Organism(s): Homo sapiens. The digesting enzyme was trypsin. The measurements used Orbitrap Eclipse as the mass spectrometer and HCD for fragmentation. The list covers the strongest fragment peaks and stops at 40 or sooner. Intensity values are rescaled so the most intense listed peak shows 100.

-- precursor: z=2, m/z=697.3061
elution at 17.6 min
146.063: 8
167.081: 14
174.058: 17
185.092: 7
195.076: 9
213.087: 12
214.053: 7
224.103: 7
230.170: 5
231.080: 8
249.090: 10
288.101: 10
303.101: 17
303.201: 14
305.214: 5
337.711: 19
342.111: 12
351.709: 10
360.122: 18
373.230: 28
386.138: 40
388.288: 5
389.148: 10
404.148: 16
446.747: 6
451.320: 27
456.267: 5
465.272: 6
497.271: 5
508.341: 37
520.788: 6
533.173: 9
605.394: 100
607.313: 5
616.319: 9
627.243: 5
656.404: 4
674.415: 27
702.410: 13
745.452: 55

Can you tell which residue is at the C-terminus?
That is lysine (K).

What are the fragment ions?
y1 = 451.320; y2 = 508.341; y3 = 605.394; b1 = 174.058; b2 = 303.101; b3 = 404.148; y4-H3PO4 = 674.415; y4-H3PO4 2+ = 337.711; y5-H3PO4 = 745.452; y5-H3PO4 2+ = 373.230; y6-H3PO4 2+ = 446.747; y7-H3PO4 2+ = 497.271; b3-H2O = 386.138; b4-H2O = 533.173; a1 = 146.063; internal-TM[Oxidation]-H2O = 231.080; internal-TM[Oxidation] = 249.090; cleaved tag = 305.214

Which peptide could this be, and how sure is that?
[Acetyl]-METM[Oxidation]AS[Phospho]PGK[TMTpro]
How sure: near certain

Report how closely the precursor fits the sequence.
Calc. m/z 697.3068, error -1.0 ppm.

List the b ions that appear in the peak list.
b1, b2 and b3.

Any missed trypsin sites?
Zero.

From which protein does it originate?
Importin subunit alpha-7 (KPNA6, O60684), residues 1 to 9.